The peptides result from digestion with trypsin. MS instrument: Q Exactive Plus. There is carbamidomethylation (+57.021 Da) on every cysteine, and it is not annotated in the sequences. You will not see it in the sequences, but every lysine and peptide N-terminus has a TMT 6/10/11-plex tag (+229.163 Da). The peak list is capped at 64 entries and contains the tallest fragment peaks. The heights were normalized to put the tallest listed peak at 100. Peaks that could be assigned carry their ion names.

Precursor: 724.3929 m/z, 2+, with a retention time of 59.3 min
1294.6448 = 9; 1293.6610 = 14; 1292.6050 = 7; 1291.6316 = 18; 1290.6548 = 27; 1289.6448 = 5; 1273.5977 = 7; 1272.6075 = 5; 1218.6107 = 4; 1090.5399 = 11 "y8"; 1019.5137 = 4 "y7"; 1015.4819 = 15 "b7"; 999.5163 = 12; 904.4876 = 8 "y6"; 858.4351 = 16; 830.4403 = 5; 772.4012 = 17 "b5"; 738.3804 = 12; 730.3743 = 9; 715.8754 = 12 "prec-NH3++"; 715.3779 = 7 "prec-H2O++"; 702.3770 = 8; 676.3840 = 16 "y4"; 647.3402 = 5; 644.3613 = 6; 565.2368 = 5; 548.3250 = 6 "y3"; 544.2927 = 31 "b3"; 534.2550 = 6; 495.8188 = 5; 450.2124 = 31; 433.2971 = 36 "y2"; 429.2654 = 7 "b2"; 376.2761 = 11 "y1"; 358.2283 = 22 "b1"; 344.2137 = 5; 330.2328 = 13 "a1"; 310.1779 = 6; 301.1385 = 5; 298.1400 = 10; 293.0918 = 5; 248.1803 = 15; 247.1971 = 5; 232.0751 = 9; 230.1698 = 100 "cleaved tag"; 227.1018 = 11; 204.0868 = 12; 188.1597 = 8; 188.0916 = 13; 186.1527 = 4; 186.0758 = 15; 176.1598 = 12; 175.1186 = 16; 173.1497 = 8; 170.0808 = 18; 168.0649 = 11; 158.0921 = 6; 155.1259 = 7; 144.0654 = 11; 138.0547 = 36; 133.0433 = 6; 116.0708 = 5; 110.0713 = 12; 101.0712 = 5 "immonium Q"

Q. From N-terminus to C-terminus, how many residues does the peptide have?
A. 9 amino acid residues.

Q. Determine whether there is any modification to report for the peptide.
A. Negative.

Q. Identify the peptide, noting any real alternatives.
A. QADLDQDGK, firm, 99%

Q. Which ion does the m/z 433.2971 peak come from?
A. m/z 433.2971, ion y2, the last 2 residues (GK), charge 1+.

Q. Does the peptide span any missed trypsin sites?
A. The peptide contains none.